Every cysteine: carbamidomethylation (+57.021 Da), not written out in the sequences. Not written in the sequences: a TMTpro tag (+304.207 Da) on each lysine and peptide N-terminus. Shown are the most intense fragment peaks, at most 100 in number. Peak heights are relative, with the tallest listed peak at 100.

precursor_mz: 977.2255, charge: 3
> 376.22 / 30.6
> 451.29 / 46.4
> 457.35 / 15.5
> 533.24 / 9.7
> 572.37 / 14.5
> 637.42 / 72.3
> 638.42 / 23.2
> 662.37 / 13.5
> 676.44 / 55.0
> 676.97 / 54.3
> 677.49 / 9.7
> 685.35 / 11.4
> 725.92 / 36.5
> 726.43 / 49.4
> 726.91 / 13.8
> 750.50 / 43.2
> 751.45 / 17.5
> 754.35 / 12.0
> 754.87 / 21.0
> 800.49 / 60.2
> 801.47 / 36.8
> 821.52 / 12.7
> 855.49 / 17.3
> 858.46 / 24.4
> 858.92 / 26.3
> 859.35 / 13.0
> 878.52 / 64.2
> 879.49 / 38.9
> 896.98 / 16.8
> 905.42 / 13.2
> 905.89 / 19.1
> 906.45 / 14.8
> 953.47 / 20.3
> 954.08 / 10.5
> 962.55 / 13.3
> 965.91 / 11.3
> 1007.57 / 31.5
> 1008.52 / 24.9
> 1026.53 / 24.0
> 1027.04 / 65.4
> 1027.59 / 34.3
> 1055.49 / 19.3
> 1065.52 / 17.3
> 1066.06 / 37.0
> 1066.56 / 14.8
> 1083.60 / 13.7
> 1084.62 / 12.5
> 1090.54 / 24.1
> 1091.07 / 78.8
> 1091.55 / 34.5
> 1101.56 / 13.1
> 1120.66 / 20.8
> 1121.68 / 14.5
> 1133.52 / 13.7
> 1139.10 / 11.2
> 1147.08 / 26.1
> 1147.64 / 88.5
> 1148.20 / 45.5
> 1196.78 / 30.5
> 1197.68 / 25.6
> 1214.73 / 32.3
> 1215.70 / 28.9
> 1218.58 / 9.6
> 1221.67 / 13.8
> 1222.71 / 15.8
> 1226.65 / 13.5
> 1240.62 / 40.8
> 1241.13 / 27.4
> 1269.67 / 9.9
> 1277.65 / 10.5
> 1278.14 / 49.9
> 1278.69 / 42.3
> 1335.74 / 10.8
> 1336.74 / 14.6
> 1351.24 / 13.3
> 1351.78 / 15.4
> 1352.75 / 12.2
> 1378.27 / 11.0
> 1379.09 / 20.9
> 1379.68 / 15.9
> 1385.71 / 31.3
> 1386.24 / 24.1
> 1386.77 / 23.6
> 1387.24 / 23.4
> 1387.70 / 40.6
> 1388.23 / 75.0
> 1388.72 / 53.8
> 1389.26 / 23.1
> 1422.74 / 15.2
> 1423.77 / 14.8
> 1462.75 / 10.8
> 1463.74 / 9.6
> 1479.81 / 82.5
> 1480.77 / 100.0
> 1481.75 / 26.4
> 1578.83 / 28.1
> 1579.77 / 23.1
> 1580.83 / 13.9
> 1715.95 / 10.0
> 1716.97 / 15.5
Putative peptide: APVLDLSTLHVGSNTLEGALWK [0.99]
Modified residues: only the fixed ones; Theoretical neutral mass: 2928.6570 Da; Error: -0.8 ppm; Explained intensity: 52%; Cleavages seen: 17 of 21; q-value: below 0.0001; Protein match: Uncharacterized protein (KY5_4213, A0A291QBZ8); Protein positions: 78-99; Organism: Streptomyces formicae; Neutral mass: 2928.655 Da; Order not fixed by the main ion series: P2-V3, L4-D5, L6-T8
Peak identities: b20(2+) (1147.64), y11 (1479.81), b19(2+) (1091.07), y2 (637.42), b17(2+) (1027.04), y5 (878.52), b5 (800.49), b10(2+) (676.44), y21(2+) (1278.14), b11(2+) (726.43), y1 (451.29), y3 (750.50), b21(2+) (1240.62), y5+i (879.49), y17(2+) (1066.06), b5+i (801.47), b9 (1214.73), y6 (1007.57), b1 (376.22), b9+i (1215.70), y12 (1578.83), y6+i (1008.52), y13(2+) (858.46), y2+i (638.42), y12+i (1579.77), y7 (1120.66), y3+i (751.45), b10 (1351.78), y10 (1422.74), y10+i (1423.77), y7+i (1121.68), b3 (572.37), y8 (1221.67), b8-18 (1083.60), b16(2+) (962.55), b15(2+) (905.42), b8 (1101.56), y4 (821.52), b10+i (1352.75), b12(2+) (754.35), y11-17 (1462.75), y9 (1335.74), y13 (1715.95), y11-17+i (1463.74)

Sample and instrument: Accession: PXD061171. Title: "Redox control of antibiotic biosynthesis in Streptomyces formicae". Sample source (organism): Streptomyces formicae. Sample details: material: whole-cell biomass; medium: SFM agar; time: 5 days growth. For digestion, trypsin was used. Recorded with CID fragmentation (instrument: Orbitrap Eclipse). Fragments were measured at unit resolution, so match them within 0.5 m/z.